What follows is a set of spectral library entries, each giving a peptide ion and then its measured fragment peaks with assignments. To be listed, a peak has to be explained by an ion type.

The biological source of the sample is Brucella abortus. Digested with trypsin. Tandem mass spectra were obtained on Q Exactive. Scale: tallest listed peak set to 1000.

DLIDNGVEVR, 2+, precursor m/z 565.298
• 175.12	141 = y1
• 201.12	973 = a2
• 229.12	451 = b2
• 268.13	25 = int GVE-H2O
• 274.19	213 = y2
• 286.14	22 = int GVE
• 342.20	21 = b3
• 403.23	104 = y3
• 502.30	46 = y4
• 559.32	193 = y5
• 656.34	87 = y6-NH3
• 673.36	516 = y6
• 771.37	128 = y7-NH3
• 788.39	1000 = y7
• 901.48	455 = y8
Chance of being right: 99%

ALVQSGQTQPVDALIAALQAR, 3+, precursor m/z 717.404
• 157.13	294 = a2
• 175.12	87 = y1
• 185.13	293 = b2
• 228.13	107 = int VQ
• 312.16	422 = int PVD
• 374.22	114 = y3
• 383.19	97 = int PVDA
• 487.30	288 = y4
• 558.34	542 = y5
• 629.37	1000 = y6
• 742.46	924 = y7
• 855.54	161 = y8
• 913.46	337 = b9
• 926.58	109 = y9
• 1041.59	448 = y10
• 1237.71	354 = y12
Chance of being right: 99%

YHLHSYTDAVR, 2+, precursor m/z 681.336
• 158.09	62 = y1-NH3
• 175.12	1000 = y1
• 223.15	37 = int HL-CO
• 251.15	54 = int HL
• 273.13	43 = a2
• 301.13	511 = b2
• 345.22	57 = y3
• 414.22	239 = b3
• 599.80	31 = y10^2
• 724.37	43 = y6
• 811.40	295 = y7
• 948.46	429 = y8
• 1061.54	288 = y9
Chance of being right: 99%

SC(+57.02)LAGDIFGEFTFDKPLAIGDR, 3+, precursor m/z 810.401
• 120.08	352 = imm. F
• 175.12	292 = y1
• 220.08	169 = a2
• 248.07	1000 = b2
• 277.12	103 = int EF
• 347.17	322 = y3
• 357.18	166 = int LAGD
• 361.15	429 = b3
• 741.43	646 = y7
• 783.39	134 = y14^2
• 856.93	310 = y15^2
• 869.51	325 = y8
• 984.54	154 = y9
• 999.50	180 = y18^2
• 1035.01	319 = y19^2
• 1035.52	450 = y19^2+i
• 1131.61	179 = y10
• 1232.65	282 = y11
• 1379.72	303 = y12
• 1565.80	114 = y14
• 1712.85	165 = y15
Chance of being right: 99%